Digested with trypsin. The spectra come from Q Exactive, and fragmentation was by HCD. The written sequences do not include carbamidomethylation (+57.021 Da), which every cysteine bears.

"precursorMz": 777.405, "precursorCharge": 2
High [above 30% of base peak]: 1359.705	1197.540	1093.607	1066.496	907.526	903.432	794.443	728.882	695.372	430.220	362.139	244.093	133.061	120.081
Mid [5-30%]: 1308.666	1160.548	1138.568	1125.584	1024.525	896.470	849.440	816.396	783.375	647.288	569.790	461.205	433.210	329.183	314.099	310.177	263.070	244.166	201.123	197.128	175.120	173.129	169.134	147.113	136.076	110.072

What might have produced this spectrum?
VDM[+15.9949]VWIVGGTAVYK [confident, 99%]

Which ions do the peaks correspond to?
147.113 -> y1 | 310.177 -> y2 | 695.372 -> y7 | 794.443 -> y8 | 907.526 -> y9 | 1093.607 -> y10 | 362.139 -> b3 | 461.205 -> b4 | 647.288 -> b5 | 433.210 -> a4 | 329.183 -> internal GTAV | 136.076 -> immonium Y

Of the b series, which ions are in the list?
b3, b4 and b5.

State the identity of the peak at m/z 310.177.
The ion y2 gives the peak at m/z 310.177; it corresponds to the last 2 residues (YK), charge 1+.

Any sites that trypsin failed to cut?
No.

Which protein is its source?
Dihydrofolate reductase (DHFR, P00378, Gallus gallus), residues 109 to 122; it is shared, with other genes numbering 1.